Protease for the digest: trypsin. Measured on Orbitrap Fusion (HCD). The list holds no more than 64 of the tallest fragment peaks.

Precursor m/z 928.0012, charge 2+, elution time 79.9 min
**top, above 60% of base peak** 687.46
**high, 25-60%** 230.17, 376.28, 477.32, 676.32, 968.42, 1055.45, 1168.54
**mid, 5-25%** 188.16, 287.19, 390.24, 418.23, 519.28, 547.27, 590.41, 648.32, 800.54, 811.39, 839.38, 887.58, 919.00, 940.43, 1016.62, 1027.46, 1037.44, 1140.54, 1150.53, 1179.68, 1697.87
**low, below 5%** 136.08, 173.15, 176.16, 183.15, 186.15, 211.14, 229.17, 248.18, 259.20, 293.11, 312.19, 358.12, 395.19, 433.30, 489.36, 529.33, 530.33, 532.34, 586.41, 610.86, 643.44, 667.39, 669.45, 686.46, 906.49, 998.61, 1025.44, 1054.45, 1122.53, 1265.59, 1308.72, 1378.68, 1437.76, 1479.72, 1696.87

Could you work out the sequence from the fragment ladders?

Precursor neutral mass is 1853.988 Da (m/z 928.0012, charge state 2+).

The y ions, taken from the C-terminus, build up from water plus a proton (19.018):
y1 376.28: +357.26 = K(+229.16)
y2 477.32: +101.04 = T
y3 590.41: +113.09 = L/I
y4 687.46: +97.05 = P
y5 800.54: +113.08 = L/I
y6 887.58: +87.04 = S
y7 1016.62: +129.04 = E
y8 1179.68: +163.06 = Y
y9 1308.72: +129.04 = E
y10 1437.76: +129.04 = E
From the last y ion up to MH+: 417.24 = a gap consistent with G + M, or S + T, after taking off the terminal +229.16

Start at 1.007 (a proton) and follow the b series from the N-terminus:
b1 287.19: +286.18 = G with the terminal +229.16
b2 418.23: +131.04 = M
b3 547.27: +129.04 = E
b4 676.32: +129.05 = E
b5 839.38: +163.06 = Y
b6 968.42: +129.04 = E
b7 1055.45: +87.03 = S
b8 1168.54: +113.09 = L/I
b9 1265.59: +97.05 = P
b10 1378.68: +113.09 = L/I
b11 1479.72: +101.04 = T
End of the b ladder to MH+ - H2O: 357.26 = K(+229.16)

The sequence assigned to this spectrum is (tmt)-GMEEYESLPLTK(tmt), and its computed mass is 1853.985 Da. Note that the steps do not separate L from I.

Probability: 99%
Labelled peaks: {"376.28": "y1 +K(tmt)", "477.32": "y2 +T", "590.41": "y3 +L", "687.46": "y4 +P", "800.54": "y5 +L", "887.58": "y6 +S", "1016.62": "y7 +E", "1179.68": "y8 +Y", "1308.72": "y9 +E", "1437.76": "y10 +E", "287.19": "b1 +(tmt)-G", "418.23": "b2 +M", "547.27": "b3 +E", "676.32": "b4 +E", "839.38": "b5 +Y", "968.42": "b6 +E", "1055.45": "b7 +S", "1168.54": "b8 +L", "1265.59": "b9 +P", "1378.68": "b10 +L", "1479.72": "b11 +T", "669.45": "y4-H2O", "998.61": "y7-H2O", "1037.44": "b7-H2O", "1150.53": "b8-H2O", "259.20": "a1", "390.24": "a2", "519.28": "a3", "648.32": "a4", "811.39": "a5", "940.43": "a6", "1027.46": "a7", "1140.54": "a8", "919.00": "p-H2O^2+", "183.15": "int LP-CO", "211.14": "int LP", "293.11": "int EY", "312.19": "int PLT", "136.08": "Imm-Y", "230.17": "intact tag"}